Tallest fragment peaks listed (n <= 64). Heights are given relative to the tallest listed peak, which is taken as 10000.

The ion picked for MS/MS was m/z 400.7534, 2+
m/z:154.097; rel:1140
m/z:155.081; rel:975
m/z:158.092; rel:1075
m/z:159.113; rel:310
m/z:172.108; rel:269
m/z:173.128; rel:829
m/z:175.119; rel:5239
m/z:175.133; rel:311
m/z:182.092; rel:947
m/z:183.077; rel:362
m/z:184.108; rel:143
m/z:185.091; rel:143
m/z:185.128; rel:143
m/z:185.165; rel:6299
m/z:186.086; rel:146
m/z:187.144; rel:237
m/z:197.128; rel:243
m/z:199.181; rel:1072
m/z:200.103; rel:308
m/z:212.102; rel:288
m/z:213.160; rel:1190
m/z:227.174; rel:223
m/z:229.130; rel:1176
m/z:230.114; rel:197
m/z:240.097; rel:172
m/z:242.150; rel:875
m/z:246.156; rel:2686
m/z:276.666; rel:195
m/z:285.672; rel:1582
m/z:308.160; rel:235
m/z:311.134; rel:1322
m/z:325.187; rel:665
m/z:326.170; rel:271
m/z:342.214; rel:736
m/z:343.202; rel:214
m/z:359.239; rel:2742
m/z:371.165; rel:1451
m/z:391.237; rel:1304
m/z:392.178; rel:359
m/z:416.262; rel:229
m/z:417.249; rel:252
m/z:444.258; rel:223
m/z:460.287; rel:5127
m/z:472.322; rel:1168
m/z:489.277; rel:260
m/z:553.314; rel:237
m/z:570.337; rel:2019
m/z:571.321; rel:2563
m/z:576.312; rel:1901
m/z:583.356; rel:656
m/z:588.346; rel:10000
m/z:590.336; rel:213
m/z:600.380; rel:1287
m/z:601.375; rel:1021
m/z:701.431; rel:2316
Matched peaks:
- y1 +R, 175.119
- y2 +A, 246.156
- y3 +I, 359.239
- y4 +T, 460.287
- y5 +Q, 588.346
- y6 +L, 701.431
- b2 +VL, 213.160
- y1-NH3, 158.092
- y2-NH3, 229.130
- y3-NH3, 342.214
- y5-H2O, 570.337
- y5-NH3, 571.321
- y5-H2O^2+, 285.672
- a2, 185.165
- int IA, 185.128
- int QT-H2O, 212.102
- int QT, 230.114
- int LQ, 242.150
Leading candidate: VLQTIAR
How sure: near certain, 99%
Mods: none | Chemical formula: C35H65N11O10 | Theoretical neutral mass: 799.4916 Da | Bonds covered: 6 of 6 | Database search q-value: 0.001 | Protein match: PslE (pslE, Q9I1N4) | Residues: 651-657 | Taxon: Pseudomonas aeruginosa | Stretches of unproven order: none

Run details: organism=Pseudomonas aeruginosa PAO1. Sample conditions: material: cells; medium: M9 minimal medium; time: 16 h (mid-log phase). Protease for the digest: trypsin. The spectra were recorded on Q Exactive.